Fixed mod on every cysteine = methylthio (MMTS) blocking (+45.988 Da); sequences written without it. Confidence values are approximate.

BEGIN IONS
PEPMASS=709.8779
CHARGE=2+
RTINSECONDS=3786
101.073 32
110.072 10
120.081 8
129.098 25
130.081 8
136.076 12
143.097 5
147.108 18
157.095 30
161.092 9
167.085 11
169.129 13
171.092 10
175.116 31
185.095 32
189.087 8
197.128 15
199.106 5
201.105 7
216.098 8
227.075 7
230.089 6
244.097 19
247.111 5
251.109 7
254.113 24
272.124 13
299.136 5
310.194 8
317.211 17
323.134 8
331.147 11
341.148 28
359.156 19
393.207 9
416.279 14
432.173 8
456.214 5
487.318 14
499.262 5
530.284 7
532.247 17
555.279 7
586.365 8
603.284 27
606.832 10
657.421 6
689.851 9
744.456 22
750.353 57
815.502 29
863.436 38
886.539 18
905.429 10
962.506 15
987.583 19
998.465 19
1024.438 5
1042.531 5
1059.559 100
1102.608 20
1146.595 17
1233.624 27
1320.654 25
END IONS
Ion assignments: 416.279 [y4+] | 487.318 [y5+ +A] | 657.421 [y7+ +AV] | 744.456 [y8+ +S] | 815.502 [y9+ +A] | 886.539 [y10+ +A] | 987.583 [y11+ +T] | 1102.608 [y12+ +D] | 189.087 [b2+ +TS] | 432.173 [b4+ +QD] | 606.832 [y13-H2O++] | 299.136 [b3-H2O+] | 161.092 [a2+]
First choice: TSQDTAASAVAVGLK
Confidence: almost certain
PTMs: none
Molecular formula: C59H103N17O23
Calculated mass: 1417.7413 Da
Error: -0.0 ppm
Bond coverage: 9 of 14
Precursor neutral mass: 1417.741 Da
Residues the ladder does not order: T1-S2, A9-V10, V12-K15

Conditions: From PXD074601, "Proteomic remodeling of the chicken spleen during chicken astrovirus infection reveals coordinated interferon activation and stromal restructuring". Material from Gallus gallus was analysed. The study asks how chicken astrovirus infection, linked to white chick syndrome, changes the spleen proteome. Twenty-one-day-old specific-pathogen-free White Leghorn chickens were orally infected with the virus or given PBS, and spleens taken 4 days later were compared by label-free quantitative proteomics and integrated with earlier RNA-seq data. Sample conditions: strain: specific-pathogen-free White Leghorn; material: spleen; time: 4 days post-infection. enzyme=trypsin. Measured on Q Exactive.